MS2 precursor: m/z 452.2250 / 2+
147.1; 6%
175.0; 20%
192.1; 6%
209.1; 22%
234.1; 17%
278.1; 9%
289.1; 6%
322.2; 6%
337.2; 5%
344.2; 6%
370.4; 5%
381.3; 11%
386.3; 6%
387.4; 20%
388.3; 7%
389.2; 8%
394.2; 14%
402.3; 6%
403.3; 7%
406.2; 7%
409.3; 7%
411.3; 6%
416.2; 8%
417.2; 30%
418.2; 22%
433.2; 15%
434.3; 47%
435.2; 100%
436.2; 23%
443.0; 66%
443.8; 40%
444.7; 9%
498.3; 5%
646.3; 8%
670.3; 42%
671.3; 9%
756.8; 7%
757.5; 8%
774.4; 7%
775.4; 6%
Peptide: QEQELEK
Estimated confidence: 0.90
Modified residues: none; Precursor error: +1.0 ppm
What each peak is: 147.1 y1; 386.3 b3; 389.2 y3; 443.0 p-H2O^2; 498.3 b4-NH3; 646.3 y5

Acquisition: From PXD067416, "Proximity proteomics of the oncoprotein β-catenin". Taxonomy: Homo sapiens. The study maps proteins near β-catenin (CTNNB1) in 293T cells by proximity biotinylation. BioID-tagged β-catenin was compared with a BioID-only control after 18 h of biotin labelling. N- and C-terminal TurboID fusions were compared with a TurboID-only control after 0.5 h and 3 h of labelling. Sample details: strain: HEK293T; material: cells, streptavidin pull-down of biotinylated proteins; genotype: BioID-CTNNB1 fusion, transient; treatment: biotin; dose: 50 µM biotin; time: 18 h biotin labelling; medium: DMEM with 10% fetal bovine serum. Peptides were generated by digestion with trypsin. Spectra from LTQ Orbitrap Velos, fragmentation method CID. Fragments were measured at unit resolution, so match them within 0.5 m/z.